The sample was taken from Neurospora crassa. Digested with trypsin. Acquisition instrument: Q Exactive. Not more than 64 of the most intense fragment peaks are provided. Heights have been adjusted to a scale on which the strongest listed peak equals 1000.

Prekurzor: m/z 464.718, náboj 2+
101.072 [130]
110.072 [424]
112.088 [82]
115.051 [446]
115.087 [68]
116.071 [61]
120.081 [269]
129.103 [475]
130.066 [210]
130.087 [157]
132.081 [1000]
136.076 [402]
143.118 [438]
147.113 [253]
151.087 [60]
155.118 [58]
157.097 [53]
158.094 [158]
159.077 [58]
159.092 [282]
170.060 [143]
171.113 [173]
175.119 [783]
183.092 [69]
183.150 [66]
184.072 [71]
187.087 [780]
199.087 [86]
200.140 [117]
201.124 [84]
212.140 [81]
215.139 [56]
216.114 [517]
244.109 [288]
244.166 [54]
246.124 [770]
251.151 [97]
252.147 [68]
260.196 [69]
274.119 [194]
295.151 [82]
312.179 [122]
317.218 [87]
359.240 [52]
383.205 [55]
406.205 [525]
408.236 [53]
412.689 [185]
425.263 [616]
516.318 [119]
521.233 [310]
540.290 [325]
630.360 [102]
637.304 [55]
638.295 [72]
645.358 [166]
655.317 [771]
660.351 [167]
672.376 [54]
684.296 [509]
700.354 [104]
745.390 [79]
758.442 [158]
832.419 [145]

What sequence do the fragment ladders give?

Given a precursor m/z of 464.718 and a charge of 2+, the neutral mass equals 927.421 Da.

Stepping through the y ions from the C-terminus, beginning from water plus a proton (19.018):
y1 175.119: +156.101 = R
y2 312.179: +137.060 = H
y3 425.263: +113.084 = L/I
y4 540.290: +115.027 = D
y5 655.317: +115.027 = D
Delta (MH+ - last y): 273.11 = possibly C(+57.02) + L/I, or S + W (order not shown)

Putting the steps together: <gap 273.11>DDLHR. This is not a full sequence. Each L may be isoleucine.

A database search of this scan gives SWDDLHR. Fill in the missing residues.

The gap of 273.11 is SW, calculated 273.111.
Total: 927.420 Da calculated, 927.421 Da from the precursor.

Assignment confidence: firm
Matched peaks: 110.07: immonium H, 112.09: immonium R-NH3, 158.09: y1-NH3, 159.09: immonium W, 175.12: y1, 246.12: a2, 274.12: b2, 295.15: y2-NH3, 312.18: y2, 408.24: y3-NH3, 412.69: y6-NH3 2+, 425.26: y3, 540.29: y4, 637.30: y5-H2O, 638.30: y5-NH3, 655.32: y5